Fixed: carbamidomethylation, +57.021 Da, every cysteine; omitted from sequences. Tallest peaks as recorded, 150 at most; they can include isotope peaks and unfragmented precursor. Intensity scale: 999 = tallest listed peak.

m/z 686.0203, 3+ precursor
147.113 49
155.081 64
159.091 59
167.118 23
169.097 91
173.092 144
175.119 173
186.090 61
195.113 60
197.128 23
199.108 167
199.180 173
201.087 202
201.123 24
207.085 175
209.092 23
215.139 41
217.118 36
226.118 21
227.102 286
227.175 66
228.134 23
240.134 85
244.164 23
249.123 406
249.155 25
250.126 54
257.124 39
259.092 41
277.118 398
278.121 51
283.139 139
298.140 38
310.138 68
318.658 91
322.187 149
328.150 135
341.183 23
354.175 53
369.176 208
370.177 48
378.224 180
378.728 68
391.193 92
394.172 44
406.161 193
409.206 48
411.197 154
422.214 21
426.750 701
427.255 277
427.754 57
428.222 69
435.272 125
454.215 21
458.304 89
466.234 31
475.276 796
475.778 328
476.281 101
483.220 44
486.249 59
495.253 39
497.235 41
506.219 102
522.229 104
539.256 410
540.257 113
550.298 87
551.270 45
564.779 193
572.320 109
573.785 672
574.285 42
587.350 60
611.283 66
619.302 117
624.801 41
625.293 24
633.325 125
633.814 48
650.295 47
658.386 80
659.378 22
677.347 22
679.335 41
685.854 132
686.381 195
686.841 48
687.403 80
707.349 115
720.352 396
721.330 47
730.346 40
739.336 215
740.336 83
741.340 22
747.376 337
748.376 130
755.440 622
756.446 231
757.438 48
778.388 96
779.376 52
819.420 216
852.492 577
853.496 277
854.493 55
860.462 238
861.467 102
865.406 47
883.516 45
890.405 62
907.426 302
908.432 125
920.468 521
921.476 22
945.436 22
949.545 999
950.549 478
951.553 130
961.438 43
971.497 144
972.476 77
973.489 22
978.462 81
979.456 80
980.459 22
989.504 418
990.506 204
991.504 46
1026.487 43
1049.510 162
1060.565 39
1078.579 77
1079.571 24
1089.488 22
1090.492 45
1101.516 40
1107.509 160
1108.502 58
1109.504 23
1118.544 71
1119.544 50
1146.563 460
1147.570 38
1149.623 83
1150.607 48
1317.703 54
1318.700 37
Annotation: 949.545 = y9, 475.276 = y9^2+, 426.750 = y8^2+, 755.440 = y7, 852.492 = y8, 950.549 = y9 isotope, 539.256 = PGQQQ internal, 475.778 = y9^2+ isotope, 907.426 = b9, 427.255 = y8^2+ isotope, 853.496 = y8 isotope, 756.446 = y7 isotope, 739.336 = b7, 369.176 = PAAE internal, 201.087 = b2, 378.224 = y7^2+, 175.119 = y1, 1107.509 = b11, 411.197 = PGQQ internal, 173.092 = a2, 283.139 = PGQ internal, 951.553 = y9 2nd isotope, 908.432 = b9 isotope, 540.257 = PGQQQ internal isotope, 476.281 = y9^2+ 2nd isotope, 458.304 = y4, 240.134 = PAA internal, 1149.623 = y11, 740.336 = b7 isotope, 978.462 = b10, 658.386 = y6, 1078.579 = y10, 378.728 = y7^2+ isotope, 611.283 = b6, 890.405 = b9-17, 587.350 = y5, 1108.502 = b11 isotope, 427.754 = y8^2+ 2nd isotope, 854.493 = y8 2nd isotope, 1317.703 = y13, 354.175 = QQP internal, 370.177 = PAAE internal isotope, 721.330 = b7-18, 483.220 = b5, 961.438 = b10-17, 298.140 = b3, 1318.700 = y13 isotope, 1109.504 = b11 2nd isotope, 1089.488 = b11-18, 741.340 = b7 2nd isotope
Best hit: AEPGQQQPAAEPPPAEGLLR
Posterior probability: 0.99
Chemical formula: C89H142N26O30
Calculated mass: 2055.0385 Da
Precursor mass error: +0.3 ppm
Organism: Homo sapiens

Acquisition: Sample organism: Homo sapiens. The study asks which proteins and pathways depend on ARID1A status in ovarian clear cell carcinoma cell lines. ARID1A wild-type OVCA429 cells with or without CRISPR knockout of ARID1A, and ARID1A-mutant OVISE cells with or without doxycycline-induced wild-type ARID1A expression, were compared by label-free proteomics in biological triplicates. Recorded for this sample: strain: OVISE; material: cultured cells; genotype: ARID1A mutant with tet-inducible wild-type ARID1A; treatment: vehicle (DMSO); time: 96 h; medium: RPMI 1640 with 10% fetal calf serum. The digestion used trypsin. Peptide fragmentation: HCD.